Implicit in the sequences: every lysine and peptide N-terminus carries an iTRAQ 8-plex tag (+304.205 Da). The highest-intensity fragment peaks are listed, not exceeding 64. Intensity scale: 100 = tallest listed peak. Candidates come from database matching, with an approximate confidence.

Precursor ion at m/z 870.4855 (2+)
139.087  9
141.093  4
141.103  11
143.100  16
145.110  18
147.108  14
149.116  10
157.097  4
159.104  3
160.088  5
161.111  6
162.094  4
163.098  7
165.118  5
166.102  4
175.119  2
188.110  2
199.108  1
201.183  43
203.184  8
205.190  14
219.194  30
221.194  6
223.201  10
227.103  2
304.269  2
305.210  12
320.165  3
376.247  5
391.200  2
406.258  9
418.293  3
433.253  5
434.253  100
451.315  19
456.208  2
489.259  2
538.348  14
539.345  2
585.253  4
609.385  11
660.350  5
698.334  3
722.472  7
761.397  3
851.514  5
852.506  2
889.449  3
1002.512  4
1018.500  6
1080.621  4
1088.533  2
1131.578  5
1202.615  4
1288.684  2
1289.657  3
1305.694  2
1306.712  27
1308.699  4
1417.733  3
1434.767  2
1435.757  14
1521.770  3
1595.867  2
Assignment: EPETQELASK
Probability: 0.99
Formula: C61[13C]14H126N18[15N]2O26 | Calculated mass: 1738.9563 Da | Share of listed intensity explained: 46% | Cleavages seen: 8 of 9 | Protein match: Purine rich element binding protein B (A0A3Q1EQW5) | Position in protein: 30-39 | Organism: Acanthochromis polyacanthus | Precursor neutral mass: 1738.956 Da | Order not fixed by the main ion series: P2-E3
Explained peaks: int(PE-CO) at 199.11 | int(PE) at 227.10 | intact tag at 305.21 | a(1) at 406.26 | b(1) at 434.25 | y(1) at 451.32 | int(PETQ) at 456.21 | y(2) at 538.35 | int(PETQE) at 585.25 | y(3) at 609.39 | b(3) at 660.35 | int(PETQEL) at 698.33 | y(4) at 722.47 | b(4) at 761.40 | y(5) at 851.51 | b(5) at 889.45 | b(6) at 1018.50 | y(7) at 1080.62 | b(7) at 1131.58 | b(8) at 1202.62 | y(9)-H2O at 1288.68 | b(9) at 1289.66 | y(9) at 1306.71

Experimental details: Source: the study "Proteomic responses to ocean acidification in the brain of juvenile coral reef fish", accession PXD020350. Sample origin: Acanthochromis polyacanthus. Cleavage enzyme: trypsin. The measurements were made on Q Exactive HF.